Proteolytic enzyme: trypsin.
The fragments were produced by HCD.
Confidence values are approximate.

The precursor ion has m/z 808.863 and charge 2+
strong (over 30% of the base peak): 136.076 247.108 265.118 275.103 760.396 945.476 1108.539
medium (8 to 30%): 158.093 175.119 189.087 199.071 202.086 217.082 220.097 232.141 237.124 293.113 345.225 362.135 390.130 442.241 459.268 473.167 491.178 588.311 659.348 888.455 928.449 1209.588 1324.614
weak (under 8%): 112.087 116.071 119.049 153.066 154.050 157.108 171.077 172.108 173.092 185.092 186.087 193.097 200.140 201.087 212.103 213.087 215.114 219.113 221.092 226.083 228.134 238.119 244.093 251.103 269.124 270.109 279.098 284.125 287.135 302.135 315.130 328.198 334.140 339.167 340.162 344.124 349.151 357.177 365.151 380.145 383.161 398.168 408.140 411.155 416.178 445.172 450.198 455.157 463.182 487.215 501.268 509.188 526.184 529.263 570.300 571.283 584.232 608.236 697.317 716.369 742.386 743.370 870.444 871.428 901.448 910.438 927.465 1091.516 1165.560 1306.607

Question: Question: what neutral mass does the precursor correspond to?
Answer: Multiplying (m/z − 1.00728) by 2 gives a neutral mass of 1615.711 Da.

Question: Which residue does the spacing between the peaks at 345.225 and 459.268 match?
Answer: The spacing of 114.043 matches asparagine (N), whose residue mass is 114.043.

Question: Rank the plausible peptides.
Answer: EYDTYGQTAENIGR
Estimated confidence: near certain

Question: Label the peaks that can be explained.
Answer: imm(R-NH3) 112.087, imm(Y) 136.076, y1-H2O+ 157.108, y1-NH3+ 158.093, int TA 173.092, y1+ 175.119, int GQ 186.087, int DT-CO 189.087, int YG-CO 193.097, int DT-H2O 199.071, int NI-CO 200.140, int AE 201.087, y2-NH3+ 215.114, int DT 217.082, int YG 221.092, int EN-H2O 226.083, int NI 228.134, y2+ 232.141, int EN 244.093, int YD-CO 251.103, a2+ 265.118, int GQT-H2O 269.124, b2-H2O+ 275.103, int YD 279.098, int TAE-H2O 284.125, int GQT 287.135, b2+ 293.113, int TAE 302.135, int AEN 315.130, y3-NH3+ 328.198, int ENI-H2O 339.167, y3+ 345.225, int YGQ 349.151, int ENI 357.177, a3+ 380.145, b3-H2O+ 390.130, b3+ 408.140, int TAEN 416.178, y4-NH3+ 442.241, int TYGQ 450.198, y4+ 459.268, b4-H2O+ 491.178, b4+ 509.188, y5-H2O+ 570.300, y5-NH3+ 571.283, y5+ 588.311, y6+ 659.348, y7-H2O+ 742.386, y7-NH3+ 743.370, y7+ 760.396, y8-H2O+ 870.444, y8-NH3+ 871.428, y8+ 888.455, y9-H2O+ 927.465, y9-NH3+ 928.449, y9+ 945.476, y10-NH3+ 1091.516, y10+ 1108.539, y11+ 1209.588, y12-H2O+ 1306.607, y12+ 1324.614

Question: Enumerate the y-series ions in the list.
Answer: y1, y2, y3, y4, y5, y6, y7, y8, y9, y10, y11 and y12.

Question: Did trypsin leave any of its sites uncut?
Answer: No.

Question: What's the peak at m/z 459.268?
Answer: For m/z 459.268, the assignment is y4+: the last 4 residues (NIGR), charge 1+.

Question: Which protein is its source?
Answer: DnaJ homolog l(2)tid, mitochondrial (l(2)tid, Q27237), residues 125 to 138; number of other genes with the same peptide: 3.